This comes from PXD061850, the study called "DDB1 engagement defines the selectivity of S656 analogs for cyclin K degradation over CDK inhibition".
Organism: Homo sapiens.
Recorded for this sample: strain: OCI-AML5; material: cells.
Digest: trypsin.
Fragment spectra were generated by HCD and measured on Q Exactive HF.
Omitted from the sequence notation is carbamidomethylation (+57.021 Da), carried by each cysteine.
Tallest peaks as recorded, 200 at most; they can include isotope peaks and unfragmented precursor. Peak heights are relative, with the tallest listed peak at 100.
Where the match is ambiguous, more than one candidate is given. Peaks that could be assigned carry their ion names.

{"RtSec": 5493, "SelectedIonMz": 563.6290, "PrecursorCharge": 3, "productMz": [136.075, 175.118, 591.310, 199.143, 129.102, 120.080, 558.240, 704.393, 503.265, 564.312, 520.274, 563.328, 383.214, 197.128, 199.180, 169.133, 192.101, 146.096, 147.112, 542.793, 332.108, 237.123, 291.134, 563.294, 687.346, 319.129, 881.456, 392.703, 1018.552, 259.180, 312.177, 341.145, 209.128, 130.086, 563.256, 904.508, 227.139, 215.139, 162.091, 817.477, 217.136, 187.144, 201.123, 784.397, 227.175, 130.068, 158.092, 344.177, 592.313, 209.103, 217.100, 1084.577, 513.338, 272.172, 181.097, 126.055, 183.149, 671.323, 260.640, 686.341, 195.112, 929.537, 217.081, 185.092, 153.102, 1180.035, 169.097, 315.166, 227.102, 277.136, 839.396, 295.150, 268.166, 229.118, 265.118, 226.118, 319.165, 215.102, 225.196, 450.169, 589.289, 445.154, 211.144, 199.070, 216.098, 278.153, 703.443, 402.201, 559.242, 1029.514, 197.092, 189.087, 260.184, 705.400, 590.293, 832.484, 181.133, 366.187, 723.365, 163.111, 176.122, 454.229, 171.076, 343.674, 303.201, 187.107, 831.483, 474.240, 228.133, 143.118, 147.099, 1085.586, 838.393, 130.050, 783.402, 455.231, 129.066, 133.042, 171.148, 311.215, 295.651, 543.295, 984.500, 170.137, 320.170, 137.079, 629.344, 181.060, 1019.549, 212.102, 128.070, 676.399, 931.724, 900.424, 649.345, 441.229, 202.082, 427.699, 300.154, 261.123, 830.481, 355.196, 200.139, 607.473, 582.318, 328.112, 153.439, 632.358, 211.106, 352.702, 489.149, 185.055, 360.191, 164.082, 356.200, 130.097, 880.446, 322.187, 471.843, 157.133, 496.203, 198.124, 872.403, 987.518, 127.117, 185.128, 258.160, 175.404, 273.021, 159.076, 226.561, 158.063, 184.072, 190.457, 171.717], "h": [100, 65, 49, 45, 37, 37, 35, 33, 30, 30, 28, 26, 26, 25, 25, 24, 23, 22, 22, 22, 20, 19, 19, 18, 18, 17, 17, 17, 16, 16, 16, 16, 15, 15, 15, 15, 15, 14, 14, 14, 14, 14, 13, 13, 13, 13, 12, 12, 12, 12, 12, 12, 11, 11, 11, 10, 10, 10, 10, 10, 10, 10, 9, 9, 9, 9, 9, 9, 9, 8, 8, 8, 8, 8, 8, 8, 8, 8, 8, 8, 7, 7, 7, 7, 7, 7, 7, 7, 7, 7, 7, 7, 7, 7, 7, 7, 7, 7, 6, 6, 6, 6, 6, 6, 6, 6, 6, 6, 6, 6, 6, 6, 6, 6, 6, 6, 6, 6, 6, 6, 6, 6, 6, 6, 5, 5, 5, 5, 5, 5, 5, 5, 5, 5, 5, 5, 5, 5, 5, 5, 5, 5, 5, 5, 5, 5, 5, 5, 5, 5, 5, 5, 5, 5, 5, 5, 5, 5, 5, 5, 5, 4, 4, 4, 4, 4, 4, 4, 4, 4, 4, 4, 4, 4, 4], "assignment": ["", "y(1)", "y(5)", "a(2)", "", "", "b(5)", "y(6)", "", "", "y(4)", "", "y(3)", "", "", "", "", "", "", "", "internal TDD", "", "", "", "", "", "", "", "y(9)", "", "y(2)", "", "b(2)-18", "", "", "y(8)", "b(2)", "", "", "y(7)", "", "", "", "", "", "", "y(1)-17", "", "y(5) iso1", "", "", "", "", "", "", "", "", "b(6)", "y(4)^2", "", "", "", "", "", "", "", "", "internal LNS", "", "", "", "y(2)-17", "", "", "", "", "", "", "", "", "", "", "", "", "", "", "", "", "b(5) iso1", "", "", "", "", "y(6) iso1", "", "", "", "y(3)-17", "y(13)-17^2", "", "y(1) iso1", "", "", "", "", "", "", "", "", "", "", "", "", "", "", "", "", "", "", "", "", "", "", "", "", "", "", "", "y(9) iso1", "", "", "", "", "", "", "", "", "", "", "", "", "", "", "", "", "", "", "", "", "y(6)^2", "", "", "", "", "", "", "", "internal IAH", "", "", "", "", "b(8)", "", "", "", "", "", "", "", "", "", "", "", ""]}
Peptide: [+26.0157]-LSTDDLNSLIAHAHR [good, 90%]
Calculated mass: 1687.8642 Da
Precursor error: +0.6 ppm
Share of listed intensity explained: 26%
Backbone bonds with an ion: 11 of 14
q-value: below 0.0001
Source protein: MICOS complex subunit MIC60 (IMMT, Q16891)
Protein positions: 396-410
Stretches of unproven order: L1-S2, T3-D5